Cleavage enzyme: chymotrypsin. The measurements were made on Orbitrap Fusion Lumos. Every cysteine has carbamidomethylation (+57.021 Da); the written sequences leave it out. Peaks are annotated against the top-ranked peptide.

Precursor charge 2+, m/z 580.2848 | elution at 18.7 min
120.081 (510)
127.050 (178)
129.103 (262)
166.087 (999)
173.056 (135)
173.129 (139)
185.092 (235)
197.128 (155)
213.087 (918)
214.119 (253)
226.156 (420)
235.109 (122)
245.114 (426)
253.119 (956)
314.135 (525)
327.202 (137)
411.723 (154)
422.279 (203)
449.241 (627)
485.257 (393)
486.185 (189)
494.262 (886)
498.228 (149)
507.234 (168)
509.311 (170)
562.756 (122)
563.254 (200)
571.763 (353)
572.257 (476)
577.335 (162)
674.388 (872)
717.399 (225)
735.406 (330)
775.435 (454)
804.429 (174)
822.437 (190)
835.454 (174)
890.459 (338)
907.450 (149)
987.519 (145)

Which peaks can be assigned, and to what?
166.09 (y1 +F); 253.12 (y2 +S); 449.24 (y4 +PV); 577.34 (y5 +K); 674.39 (y6 +P); 775.44 (y7 +T); 890.46 (y8 +D); 987.52 (y9 +P); 494.26 (y9^2+); 173.06 (b2 +GD); 486.19 (b5 +PDT); 907.45 (b9); 235.11 (y2-H2O); 485.26 (y9-H2O^2+); 185.09 (int(DP-CO)); 197.13 (int(PV)); 213.09 (int(DP)); 226.16 (int(PK)); 314.14 (int(PDT)); 327.20 (int(TPK)); 422.28 (int(PKPV)); 509.31 (int(PKPVS)); 120.08 (F immonium)

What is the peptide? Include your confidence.
GDPDTPKPVSF
P(correct): 99%

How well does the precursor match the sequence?
The error is -0.6 ppm relative to the theoretical m/z of 580.2851.

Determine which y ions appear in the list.
y1, y2, y4, y5, y6, y7, y8 and y9.

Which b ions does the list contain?
b2, b5 and b9.

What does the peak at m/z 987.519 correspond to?
That's y9 at m/z 987.519, in other words the last 9 residues (PDTPKPVSF), charge 1+.